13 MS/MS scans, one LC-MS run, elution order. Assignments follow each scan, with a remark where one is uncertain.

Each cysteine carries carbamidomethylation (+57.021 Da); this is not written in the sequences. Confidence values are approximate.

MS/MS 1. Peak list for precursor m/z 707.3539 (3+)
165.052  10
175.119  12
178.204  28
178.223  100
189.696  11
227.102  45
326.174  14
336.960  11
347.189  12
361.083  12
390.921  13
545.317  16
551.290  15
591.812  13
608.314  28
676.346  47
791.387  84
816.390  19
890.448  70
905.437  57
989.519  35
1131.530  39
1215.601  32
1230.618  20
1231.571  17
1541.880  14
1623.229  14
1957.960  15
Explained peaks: 175.119: y1 | 227.102: int(PE) | 545.317: y3 | 608.314: y9(2+) | 676.346: y4 | 791.387: y5 | 816.390: b8-H2O | 890.448: y6 | 905.437: b9 | 989.519: y7 | 1131.530: b11 | 1215.601: y9 | 1230.618: b12
Possible peptides:
  KFDEGVASAPEVVDMQK[GG]R (high)
Chemical formula: C90H146N26O31S
Theoretical neutral mass: 2119.0368 Da
From protein: Activating signal cointegrator 1 complex subunit 2 (ASCC2, Q9H1I8)
Protein positions: 101-118
Observed mass: 2119.040 Da

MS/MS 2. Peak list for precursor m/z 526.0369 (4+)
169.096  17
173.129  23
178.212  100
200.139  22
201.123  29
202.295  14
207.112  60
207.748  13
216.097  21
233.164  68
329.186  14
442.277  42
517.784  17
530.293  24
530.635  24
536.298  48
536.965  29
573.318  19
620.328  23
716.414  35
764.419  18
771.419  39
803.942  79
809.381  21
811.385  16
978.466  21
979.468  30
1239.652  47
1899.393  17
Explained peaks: 233.164: a2 | 442.277: y4 | 536.298: y14(3+) | 573.318: y5 | 620.328: y10(2+) | 771.419: y7 | 803.942: y14(2+) | 1239.652: y10
Possible peptides:
  LFSFPAAKPK[GG]EPTMVAPR (high)
Chemical formula: C97H153N25O25S
Theoretical neutral mass: 2100.1190 Da
From protein: Inverted formin-2 (INF2, Q27J81)
Protein positions: 605-622
Observed mass: 2100.118 Da

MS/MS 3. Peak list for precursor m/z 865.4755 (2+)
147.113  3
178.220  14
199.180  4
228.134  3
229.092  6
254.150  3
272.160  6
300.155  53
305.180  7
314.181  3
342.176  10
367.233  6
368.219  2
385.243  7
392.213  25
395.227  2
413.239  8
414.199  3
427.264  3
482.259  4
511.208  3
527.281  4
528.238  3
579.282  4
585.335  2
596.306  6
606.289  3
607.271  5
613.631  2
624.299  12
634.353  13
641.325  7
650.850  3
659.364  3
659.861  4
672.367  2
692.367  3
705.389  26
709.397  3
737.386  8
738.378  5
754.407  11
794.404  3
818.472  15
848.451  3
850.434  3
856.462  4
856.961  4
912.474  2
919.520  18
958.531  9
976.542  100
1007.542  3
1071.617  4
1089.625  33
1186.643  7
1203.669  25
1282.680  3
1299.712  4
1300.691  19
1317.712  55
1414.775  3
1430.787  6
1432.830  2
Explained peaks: 147.113: y1 | 228.134: int(IN) | 229.092: int(NN) | 272.160: a3 | 300.155: b3 | 305.180: y3 | 314.181: int(AK[GG]) | 342.176: int(INN) | 385.243: a4 | 392.213: y4 | 395.227: b4-H2O | 413.239: b4 | 427.264: int(IAK[GG]) | 527.281: b5 | 624.299: b6-NH3 | 634.353: y5 | 641.325: b6 | 650.850: y12-NH3(2+) | 659.364: y12(2+) | 659.861: y12(2+)+i | 705.389: y6 | 737.386: b7-NH3 | 754.407: b7 | 794.404: b8-NH3 | 818.472: y7 | 856.462: precursor-H2O(2+) | 856.961: precursor-NH3(2+) | 912.474: b9 | 919.520: y8 | 958.531: y9-H2O | 976.542: y9 | 1007.542: b10-H2O | 1071.617: y10-H2O | 1089.625: y10 | 1186.643: y11-NH3 | 1203.669: y11 | 1300.691: y12-NH3 | 1317.712: y12 | 1430.787: y13
Possible peptides:
  ADLINNLGTIAK[GG]SGTK (very high)
Chemical formula: C73H128N22O26
Theoretical neutral mass: 1728.9370 Da
Observed mass: 1728.936 Da

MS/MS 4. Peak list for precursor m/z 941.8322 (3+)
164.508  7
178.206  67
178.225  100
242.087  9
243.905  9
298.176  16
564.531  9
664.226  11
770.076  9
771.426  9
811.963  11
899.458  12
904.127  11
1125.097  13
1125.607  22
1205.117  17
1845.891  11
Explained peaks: 298.176: b3-H2O | 771.426: y6 | 1125.097: y19(2+) | 1125.607: y19(2+)+i | 1205.117: y20(2+)
Possible peptides:
  LTTVCPTVKPQTQGLAK[GG]DAWEIPR (very low)
  LTTVCPTVK[GG]PQTQGLAKDAWEIPR (very low)
Same sequence; the site is what is uncertain.
Observed mass: 2822.475 Da

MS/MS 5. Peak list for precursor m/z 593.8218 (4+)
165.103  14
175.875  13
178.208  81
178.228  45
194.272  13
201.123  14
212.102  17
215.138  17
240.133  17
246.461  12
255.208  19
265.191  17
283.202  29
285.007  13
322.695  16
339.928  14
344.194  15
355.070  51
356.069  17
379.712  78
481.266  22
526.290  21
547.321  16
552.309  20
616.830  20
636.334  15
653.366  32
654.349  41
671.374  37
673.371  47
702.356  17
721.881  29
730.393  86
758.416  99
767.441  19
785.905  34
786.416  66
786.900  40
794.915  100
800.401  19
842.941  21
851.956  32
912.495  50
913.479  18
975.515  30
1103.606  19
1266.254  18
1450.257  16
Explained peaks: 240.133: b2-NH3 | 344.194: y3-H2O | 552.309: y8(2+) | 616.830: y9(2+) | 653.366: b6-H2O | 654.349: b6-NH3 | 671.374: b6 | 673.371: y10(2+) | 721.881: y11-NH3(2+) | 730.393: y11(2+) | 785.905: y12-H2O(2+) | 794.915: y12(2+) | 842.941: y13-NH3(2+) | 975.515: y7 | 1103.606: y8
Possible peptides:
  QKVDSLLENLEKIEK[GG]EQSK (moderate)
  QKVDSLLENLEKIEKEQSK[GG] (very low)
  QKVDSLLENLEK[GG]IEKEQSK (very low)
Same sequence; the site is what is uncertain.
Observed mass: 2371.258 Da

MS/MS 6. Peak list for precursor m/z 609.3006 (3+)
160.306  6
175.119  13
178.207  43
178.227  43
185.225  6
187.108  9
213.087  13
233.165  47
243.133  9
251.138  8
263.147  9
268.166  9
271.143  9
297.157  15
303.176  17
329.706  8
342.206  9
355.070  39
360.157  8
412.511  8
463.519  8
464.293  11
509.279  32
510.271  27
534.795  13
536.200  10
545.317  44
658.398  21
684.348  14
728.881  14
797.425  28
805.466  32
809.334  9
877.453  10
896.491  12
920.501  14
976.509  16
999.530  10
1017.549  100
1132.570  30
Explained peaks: 175.119: y1 | 213.087: int(DP) | 233.165: a2 | 303.176: y2 | 329.706: y4(2+) | 360.157: int(FDP) | 509.279: y7(2+) | 545.317: y3 | 658.398: y4 | 805.466: y5 | 809.334: b7 | 920.501: y6 | 999.530: y7-H2O | 1017.549: y7 | 1132.570: y8
Possible peptides:
  IFGDNFDPDFIK[GG]QR (very high)
Chemical formula: C83H120N22O25
Theoretical neutral mass: 1824.8795 Da
From protein: Serine/threonine-protein kinase Sgk3 (SGK3, Q96BR1)
Protein positions: 77-90
Observed mass: 1824.880 Da

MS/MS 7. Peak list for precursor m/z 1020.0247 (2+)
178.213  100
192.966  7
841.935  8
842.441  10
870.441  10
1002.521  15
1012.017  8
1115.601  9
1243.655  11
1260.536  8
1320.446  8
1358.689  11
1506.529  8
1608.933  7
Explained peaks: 841.935: y13(2+) | 842.441: y13(2+)+i | 870.441: y14(2+) | 1002.521: y7 | 1115.601: y8 | 1243.655: y9 | 1358.689: y10
Possible peptides:
  ADIGPNLDQLK[GG]DDEILR (high)
Chemical formula: C86H143N25O32
Theoretical neutral mass: 2038.0331 Da
From protein: DNA excision repair protein ERCC-6-like (ERCC6L, Q2NKX8)
Protein positions: 875-891
Observed mass: 2038.035 Da

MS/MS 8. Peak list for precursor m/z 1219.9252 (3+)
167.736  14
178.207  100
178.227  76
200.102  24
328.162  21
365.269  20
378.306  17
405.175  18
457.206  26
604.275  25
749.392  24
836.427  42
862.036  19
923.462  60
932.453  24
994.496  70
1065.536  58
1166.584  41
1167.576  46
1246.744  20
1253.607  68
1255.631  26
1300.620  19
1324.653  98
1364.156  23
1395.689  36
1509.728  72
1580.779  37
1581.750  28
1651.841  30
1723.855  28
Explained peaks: 200.102: b2 | 328.162: b3 | 405.175: int(QEF) | 457.206: b4 | 604.275: b5 | 749.392: y7 | 836.427: y8 | 923.462: y9 | 932.453: b9 | 994.496: y10 | 1065.536: y11 | 1166.584: y12 | 1167.576: b22(2+) | 1253.607: y13 | 1324.653: y14 | 1395.689: y15 | 1509.728: y16 | 1580.779: y17 | 1581.750: b32-NH3(2+)
Possible peptides:
  AQQEFATGVMSNK[GG]TVQTAAANAASTAASSAAQNAFK (high)
Chemical formula: C152H245N47O56S
Theoretical neutral mass: 3656.7489 Da
From protein: Secretory carrier-associated membrane protein 1 (SCAMP1, O15126)
Protein positions: 299-334
Observed mass: 3656.754 Da

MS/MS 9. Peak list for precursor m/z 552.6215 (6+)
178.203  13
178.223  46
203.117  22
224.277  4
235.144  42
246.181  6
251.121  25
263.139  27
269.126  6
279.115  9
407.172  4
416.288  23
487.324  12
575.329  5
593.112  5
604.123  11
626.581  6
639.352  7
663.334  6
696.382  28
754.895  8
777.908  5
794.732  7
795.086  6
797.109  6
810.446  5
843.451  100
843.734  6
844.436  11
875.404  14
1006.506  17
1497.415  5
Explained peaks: 246.181: y2 | 251.121: a2 | 279.115: b2 | 407.172: b3 | 416.288: y4 | 487.324: y5 | 575.329: y10(2+) | 696.382: y11(2+) | 797.109: y19(3+) | 810.446: y13(2+)
Possible peptides:
  FMQASEDLLKEHYVDLK[GG]DRPFFAGLVK (high)
Chemical formula: C152H232N38O43S
Theoretical neutral mass: 3309.6856 Da
Observed mass: 3309.685 Da

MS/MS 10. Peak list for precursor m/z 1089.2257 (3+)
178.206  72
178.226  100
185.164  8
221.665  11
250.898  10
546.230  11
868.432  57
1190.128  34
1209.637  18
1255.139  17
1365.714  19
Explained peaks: 185.164: a2 | 868.432: y7 | 1190.128: y22(2+) | 1209.637: y9 | 1365.714: y11
Possible peptides:
  VIMGEEVEPVGLM[Oxidation]TGSGVVGVK[GG]VPQFSFSR (low)
Observed mass: 3264.655 Da

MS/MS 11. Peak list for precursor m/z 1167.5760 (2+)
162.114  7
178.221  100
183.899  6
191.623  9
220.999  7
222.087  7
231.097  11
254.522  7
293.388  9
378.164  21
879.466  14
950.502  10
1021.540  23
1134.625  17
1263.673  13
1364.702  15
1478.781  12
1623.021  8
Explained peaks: 231.097: b2 | 378.164: b3 | 879.466: y6 | 950.502: y7 | 1021.540: y8 | 1134.625: y9 | 1263.673: y10 | 1364.702: y11
Possible peptides:
  TEFLSFMNTELAAFTK[GG]NQK (very high)
Chemical formula: C104H160N26O33S
Theoretical neutral mass: 2333.1362 Da
From protein: Protein S100-A11 (S100A11, P31949)
Protein positions: 37-55
Observed mass: 2333.137 Da

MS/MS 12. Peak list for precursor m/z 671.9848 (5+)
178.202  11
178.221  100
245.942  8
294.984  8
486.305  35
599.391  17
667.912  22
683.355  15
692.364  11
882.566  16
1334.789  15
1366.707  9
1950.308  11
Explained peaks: 486.305: y3 | 599.391: y4 | 667.912: y11(2+) | 683.355: b13-H2O(2+) | 692.364: b13(2+) | 882.566: y7 | 1334.789: y11 | 1366.707: b13-NH3
Possible peptides:
  NDEELNKLLGGVTIAQGGVLPNIQAVLLPK[GG]K (low)
  NDEELNKLLGGVTIAQGGVLPNIQAVLLPKK[GG] (very low)
Same sequence; the site is what is uncertain.
Observed mass: 3354.888 Da

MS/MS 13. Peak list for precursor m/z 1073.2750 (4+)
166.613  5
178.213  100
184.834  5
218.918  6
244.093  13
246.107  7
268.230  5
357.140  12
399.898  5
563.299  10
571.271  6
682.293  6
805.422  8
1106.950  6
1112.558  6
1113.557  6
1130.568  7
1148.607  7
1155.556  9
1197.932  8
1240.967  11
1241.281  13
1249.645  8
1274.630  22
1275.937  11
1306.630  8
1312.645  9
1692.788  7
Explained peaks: 357.140: b3 | 563.299: y5 | 571.271: b5 | 805.422: y7 | 1148.607: y9 | 1249.645: y10
Possible peptides:
  [Acetyl]-ADQLTEEQIAEFKEAFSLFDKDGDGTITTK[GG]ELGTVMR (low)
Observed mass: 4289.071 Da

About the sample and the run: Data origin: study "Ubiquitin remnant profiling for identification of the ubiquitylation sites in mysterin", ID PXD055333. Taxon: Homo sapiens. Experimental condition: strain: HEK293T; material: cells; genotype: mysterin RING finger mutant (H4014N) overexpression; extract: K-ε-GG ubiquitin remnant peptide enrichment. Proteins were cut into peptides with trypsin. Peptides were fragmented with HCD and the spectra were recorded on Orbitrap Fusion Lumos.